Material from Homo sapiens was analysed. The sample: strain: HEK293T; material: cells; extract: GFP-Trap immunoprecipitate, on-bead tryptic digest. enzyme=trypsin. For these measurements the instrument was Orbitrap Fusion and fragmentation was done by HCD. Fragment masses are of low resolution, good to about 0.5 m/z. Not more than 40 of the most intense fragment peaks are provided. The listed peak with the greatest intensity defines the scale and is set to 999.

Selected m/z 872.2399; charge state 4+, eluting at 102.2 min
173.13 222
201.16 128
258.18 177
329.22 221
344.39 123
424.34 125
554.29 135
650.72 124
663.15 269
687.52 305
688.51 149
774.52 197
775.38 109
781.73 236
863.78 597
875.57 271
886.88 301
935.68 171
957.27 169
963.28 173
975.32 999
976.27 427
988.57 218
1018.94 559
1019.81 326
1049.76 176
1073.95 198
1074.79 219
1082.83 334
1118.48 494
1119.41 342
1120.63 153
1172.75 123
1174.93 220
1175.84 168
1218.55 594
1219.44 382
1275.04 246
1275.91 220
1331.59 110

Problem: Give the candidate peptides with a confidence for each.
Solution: SLGALTGPQLLSLAQSPAGSHVLDAILTSPSVTRK - 99%

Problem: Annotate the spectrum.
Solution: 173.13 = a2+, 201.16 = b2+, 258.18 = b3+, 329.22 = b4+, 344.39 = y6++, 424.34 = b5-H2O+, 650.72 = y19+++, 687.52 = y6+, 688.51 = y6+ isotope, 774.52 = y7+, 775.38 = y7+ isotope, 875.57 = y8+, 963.28 = y28+++, 975.32 = y19++, 988.57 = y9+, 1018.94 = y20++, 1082.83 = y21++, 1118.48 = y22++, 1172.75 = y11+, 1174.93 = y23++, 1218.55 = y24++, 1275.04 = y25++, 1331.59 = y26++

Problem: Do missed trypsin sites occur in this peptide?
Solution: Number missed: 1, directly after R34.

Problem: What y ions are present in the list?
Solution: y6, y7, y8, y9, y11, y19, y20, y21, y22, y23, y24, y25, y26 and y28.

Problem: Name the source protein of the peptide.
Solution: Nucleolar protein 9 (NOP9, Q86U38), residues 505 to 539.

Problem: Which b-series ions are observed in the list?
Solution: b2, b3 and b4.